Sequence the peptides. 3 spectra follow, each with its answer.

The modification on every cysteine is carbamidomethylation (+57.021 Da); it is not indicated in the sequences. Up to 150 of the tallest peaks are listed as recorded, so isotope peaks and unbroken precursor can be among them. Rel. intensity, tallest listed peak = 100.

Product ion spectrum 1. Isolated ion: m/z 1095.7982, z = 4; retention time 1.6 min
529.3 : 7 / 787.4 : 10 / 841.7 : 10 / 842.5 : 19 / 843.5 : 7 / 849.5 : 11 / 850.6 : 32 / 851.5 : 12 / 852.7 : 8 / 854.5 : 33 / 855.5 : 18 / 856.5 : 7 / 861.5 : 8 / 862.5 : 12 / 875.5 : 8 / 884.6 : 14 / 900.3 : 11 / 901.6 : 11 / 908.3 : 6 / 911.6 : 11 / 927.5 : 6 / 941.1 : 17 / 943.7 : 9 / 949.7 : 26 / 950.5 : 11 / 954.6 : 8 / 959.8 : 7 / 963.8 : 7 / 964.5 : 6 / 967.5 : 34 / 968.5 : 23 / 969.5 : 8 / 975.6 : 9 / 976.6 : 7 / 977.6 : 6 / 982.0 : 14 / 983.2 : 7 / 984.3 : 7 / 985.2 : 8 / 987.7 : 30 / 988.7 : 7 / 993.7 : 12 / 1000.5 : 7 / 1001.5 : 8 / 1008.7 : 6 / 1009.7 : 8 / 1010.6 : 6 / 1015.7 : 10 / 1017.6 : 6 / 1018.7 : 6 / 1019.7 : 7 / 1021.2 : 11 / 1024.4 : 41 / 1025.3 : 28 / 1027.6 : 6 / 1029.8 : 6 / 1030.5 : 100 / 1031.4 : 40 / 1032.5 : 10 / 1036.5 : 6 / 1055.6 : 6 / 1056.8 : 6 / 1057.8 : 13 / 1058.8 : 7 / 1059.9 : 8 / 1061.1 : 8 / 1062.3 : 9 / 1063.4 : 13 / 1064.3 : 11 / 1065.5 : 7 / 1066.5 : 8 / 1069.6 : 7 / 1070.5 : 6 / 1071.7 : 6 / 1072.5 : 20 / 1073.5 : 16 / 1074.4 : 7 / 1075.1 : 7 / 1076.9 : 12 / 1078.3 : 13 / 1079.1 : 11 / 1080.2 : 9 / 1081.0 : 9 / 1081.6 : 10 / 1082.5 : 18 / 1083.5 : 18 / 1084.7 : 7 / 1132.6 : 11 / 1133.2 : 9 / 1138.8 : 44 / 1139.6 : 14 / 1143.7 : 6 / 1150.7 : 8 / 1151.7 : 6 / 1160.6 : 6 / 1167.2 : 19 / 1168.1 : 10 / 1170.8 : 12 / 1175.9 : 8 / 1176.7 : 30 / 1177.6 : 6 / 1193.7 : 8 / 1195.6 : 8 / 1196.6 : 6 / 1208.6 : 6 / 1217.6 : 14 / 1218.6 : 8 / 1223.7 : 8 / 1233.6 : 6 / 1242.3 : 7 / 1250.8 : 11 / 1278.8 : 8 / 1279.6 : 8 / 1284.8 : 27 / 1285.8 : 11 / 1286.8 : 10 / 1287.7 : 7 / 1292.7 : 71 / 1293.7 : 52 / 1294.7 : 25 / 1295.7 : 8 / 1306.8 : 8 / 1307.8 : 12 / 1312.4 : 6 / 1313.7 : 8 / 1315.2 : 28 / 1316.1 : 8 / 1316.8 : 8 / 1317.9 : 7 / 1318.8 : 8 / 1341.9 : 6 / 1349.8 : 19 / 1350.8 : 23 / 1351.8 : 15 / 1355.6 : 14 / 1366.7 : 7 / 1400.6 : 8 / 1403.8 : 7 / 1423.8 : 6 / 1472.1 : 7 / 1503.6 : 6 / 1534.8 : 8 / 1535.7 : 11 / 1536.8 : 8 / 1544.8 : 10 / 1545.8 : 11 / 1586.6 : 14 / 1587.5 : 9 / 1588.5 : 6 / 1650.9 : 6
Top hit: ERAPYAVIGDATEEQHLSLHDNHFDNQPIDLPLDVLLGK (prob. 99%)
Precursor error: -4.2 ppm; Cleavages seen: 14 of 38; Order not shown by the fragments: E1-V7, G9-D10, A11-H16, S18-L19, H20-D21, N22-D25, N26-Q27, P32-D34, V35-K39
Matched peaks:
* 529.3 = y5
* 787.4 = b7
* 854.5 = y8
* 855.5 = y8 13C
* 884.6 = b16++
* 900.3 = b8
* 941.1 = b17++
* 967.5 = y9
* 968.5 = y9 13C
* 1024.4 = y18++ or b27-H2O+++
* 1030.5 = b27+++
* 1072.5 = b10
* 1073.5 = b10 13C
* 1082.5 = y10
* 1138.8 = b30+++
* 1150.7 = y20++
* 1167.2 = b21++
* 1195.6 = y11
* 1196.6 = y11 13C
* 1250.8 = y22++
* 1292.7 = y12 or b23++
* 1355.6 = b13-H2O or b36+++
* 1423.8 = b25++
* 1534.8 = y14
* 1544.8 = b27++

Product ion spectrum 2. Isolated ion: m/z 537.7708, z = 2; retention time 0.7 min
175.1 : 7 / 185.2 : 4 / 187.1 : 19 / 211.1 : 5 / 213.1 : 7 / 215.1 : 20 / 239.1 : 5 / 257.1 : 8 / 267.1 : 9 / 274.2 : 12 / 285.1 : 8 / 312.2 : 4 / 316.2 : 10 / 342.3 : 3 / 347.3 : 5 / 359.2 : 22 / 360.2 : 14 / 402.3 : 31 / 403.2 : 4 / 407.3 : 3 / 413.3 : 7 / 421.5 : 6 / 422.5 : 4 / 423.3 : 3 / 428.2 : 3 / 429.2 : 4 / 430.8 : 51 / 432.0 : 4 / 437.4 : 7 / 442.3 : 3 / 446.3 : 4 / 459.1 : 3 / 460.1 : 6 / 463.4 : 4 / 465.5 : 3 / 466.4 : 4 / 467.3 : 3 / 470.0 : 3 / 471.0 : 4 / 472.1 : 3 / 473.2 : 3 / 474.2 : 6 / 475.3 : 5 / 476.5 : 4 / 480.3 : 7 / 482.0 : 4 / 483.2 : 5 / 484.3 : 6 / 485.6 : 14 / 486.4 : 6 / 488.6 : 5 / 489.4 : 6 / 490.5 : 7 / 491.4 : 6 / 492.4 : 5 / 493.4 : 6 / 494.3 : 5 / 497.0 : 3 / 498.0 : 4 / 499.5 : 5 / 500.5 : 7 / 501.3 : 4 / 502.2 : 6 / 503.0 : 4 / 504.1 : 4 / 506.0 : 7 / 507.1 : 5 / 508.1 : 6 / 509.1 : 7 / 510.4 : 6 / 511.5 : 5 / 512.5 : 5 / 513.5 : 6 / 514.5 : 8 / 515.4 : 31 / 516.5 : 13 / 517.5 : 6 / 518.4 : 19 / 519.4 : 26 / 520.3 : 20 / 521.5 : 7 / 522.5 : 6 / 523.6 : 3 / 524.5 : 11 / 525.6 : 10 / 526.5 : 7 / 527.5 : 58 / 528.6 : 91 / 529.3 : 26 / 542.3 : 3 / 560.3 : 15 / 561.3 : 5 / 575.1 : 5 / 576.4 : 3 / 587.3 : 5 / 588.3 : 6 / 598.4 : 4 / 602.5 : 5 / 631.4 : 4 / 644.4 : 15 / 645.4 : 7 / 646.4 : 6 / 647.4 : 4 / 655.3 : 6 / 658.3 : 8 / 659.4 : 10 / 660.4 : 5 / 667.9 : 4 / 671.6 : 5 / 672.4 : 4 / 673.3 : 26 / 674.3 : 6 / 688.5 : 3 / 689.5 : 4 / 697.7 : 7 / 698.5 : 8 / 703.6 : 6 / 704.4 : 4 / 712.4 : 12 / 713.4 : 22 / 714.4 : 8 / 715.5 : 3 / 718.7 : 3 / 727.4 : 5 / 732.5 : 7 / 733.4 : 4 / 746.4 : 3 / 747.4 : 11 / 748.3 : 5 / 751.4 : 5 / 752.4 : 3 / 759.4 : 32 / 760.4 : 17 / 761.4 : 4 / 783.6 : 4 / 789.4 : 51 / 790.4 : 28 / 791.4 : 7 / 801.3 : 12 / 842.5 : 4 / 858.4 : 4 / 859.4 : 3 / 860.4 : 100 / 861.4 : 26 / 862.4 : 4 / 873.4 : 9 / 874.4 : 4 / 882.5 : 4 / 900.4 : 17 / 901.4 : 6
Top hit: DVTDEIQVR (prob. 99%)
Precursor error: -7.7 ppm; Cleavages seen: 7 of 8; Order not shown by the fragments: D1-V2
Matched peaks:
* 175.1 = y1
* 187.1 = a2
* 215.1 = b2
* 274.2 = y2
* 316.2 = b3
* 402.3 = y3
* 403.2 = y3 13C
* 430.8 = y7++
* 515.4 = y4
* 516.5 = y4 13C
* 528.6 = p-H2O++
* 542.3 = b5-H2O
* 560.3 = b5
* 561.3 = b5 13C
* 644.4 = y5
* 645.4 = y5 13C
* 655.3 = b6-H2O
* 673.3 = b6
* 674.3 = b6 13C
* 759.4 = y6
* 760.4 = y6 13C
* 801.3 = b7
* 860.4 = y7
* 861.4 = y7 13C
* 882.5 = b8-H2O
* 900.4 = b8
* 901.4 = b8 13C

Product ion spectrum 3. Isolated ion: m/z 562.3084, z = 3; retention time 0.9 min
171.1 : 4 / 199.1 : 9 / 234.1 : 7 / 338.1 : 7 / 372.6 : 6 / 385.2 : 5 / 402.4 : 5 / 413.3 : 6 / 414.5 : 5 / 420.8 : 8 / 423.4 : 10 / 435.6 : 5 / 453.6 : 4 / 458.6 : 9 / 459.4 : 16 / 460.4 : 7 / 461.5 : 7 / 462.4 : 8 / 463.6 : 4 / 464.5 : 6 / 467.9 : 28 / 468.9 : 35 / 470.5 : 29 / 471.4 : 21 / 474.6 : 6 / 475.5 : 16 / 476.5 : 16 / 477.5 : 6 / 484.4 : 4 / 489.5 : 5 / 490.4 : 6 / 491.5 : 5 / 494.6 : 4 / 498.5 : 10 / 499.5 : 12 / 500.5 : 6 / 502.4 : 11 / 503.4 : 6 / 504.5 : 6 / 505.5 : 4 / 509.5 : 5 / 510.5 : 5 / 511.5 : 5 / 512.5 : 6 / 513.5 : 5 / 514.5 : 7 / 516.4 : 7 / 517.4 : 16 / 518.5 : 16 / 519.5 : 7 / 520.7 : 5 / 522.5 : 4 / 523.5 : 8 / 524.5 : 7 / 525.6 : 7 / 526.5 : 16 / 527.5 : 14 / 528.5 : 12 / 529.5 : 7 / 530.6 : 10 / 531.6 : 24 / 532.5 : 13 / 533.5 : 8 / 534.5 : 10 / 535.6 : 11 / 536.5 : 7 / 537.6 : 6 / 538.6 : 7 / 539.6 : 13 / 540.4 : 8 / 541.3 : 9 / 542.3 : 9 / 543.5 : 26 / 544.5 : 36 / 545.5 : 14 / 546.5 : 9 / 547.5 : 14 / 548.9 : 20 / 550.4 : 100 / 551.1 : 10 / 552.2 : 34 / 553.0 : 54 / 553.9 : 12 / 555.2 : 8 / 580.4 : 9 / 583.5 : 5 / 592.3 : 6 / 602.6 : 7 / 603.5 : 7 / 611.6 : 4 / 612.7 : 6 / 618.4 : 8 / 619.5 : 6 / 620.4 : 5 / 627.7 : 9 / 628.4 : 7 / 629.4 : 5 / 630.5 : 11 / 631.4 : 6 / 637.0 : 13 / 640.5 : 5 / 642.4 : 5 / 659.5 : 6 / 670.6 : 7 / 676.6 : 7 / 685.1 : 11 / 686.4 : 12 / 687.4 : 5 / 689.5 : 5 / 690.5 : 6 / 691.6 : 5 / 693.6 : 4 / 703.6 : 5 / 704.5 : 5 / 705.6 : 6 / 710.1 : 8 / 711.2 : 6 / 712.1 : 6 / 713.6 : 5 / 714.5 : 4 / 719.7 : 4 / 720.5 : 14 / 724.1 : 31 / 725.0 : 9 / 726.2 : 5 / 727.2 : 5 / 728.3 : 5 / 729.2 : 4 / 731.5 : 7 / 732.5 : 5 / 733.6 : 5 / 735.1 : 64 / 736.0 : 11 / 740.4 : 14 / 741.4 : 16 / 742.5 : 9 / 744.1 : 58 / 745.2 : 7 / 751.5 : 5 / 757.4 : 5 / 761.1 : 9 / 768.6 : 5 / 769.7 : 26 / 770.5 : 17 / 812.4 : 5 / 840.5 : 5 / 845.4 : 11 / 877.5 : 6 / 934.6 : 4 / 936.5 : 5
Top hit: VVTIINEATNQNAAVK (prob. 99%)
Precursor error: -7.2 ppm; Cleavages seen: 8 of 15; Order not shown by the fragments: T3-I4, E7-A8, T9-N10, N12-A14, V15-K16
Matched peaks:
* 199.1 = b2
* 413.3 = b4
* 423.4 = y8++
* 502.4 = y5
* 523.5 = y10++
* 526.5 = b5
* 580.4 = y11++
* 630.5 = y6
* 637.0 = y12++
* 720.5 = b14++
* 735.1 = y14-H2O++
* 744.1 = y14++
* 840.5 = b8
* 845.4 = y8

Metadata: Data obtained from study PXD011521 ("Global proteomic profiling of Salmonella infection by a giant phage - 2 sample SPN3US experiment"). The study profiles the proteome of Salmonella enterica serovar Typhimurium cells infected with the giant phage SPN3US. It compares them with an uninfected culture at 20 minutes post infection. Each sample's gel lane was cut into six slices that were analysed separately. Protease for the digest: trypsin. MS instrument: LTQ Orbitrap Velos. Fragment m/z values are accurate only to about 0.5.